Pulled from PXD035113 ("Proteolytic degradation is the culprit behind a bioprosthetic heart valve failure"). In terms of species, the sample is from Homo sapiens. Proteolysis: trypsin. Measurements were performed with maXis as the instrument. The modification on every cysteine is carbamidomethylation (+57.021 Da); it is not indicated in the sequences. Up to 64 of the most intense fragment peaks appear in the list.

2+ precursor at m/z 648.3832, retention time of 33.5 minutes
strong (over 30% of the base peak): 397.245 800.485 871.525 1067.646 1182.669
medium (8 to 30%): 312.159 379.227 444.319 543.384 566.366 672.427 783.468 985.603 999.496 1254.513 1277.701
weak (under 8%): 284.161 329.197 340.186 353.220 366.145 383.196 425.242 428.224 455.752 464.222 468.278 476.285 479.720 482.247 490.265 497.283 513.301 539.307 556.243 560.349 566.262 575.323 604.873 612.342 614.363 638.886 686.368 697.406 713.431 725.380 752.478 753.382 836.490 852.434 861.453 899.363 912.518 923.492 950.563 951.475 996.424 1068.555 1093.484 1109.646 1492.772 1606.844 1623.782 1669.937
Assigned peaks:
a3: 284.161
b3: 312.159
a4: 397.245
b4: 425.242
y4: 444.319
y5: 543.384
y6: 672.427
a7: 725.380
b7: 753.382
y7-NH3: 783.468
y7: 800.485
b8: 852.434
y8: 871.525
b9: 923.492
y10: 1067.646
y11: 1182.669
Putative peptide: LDT[Dehydrated]LAQEVALLK, 85%; or anything else, 15%
Modifications: dehydration on T3
Precursor error: +1.7 ppm
Cleavages seen: 9 of 11
Protein: Tetranectin (CLEC3B, P05452)
Measured neutral mass: 1294.752 Da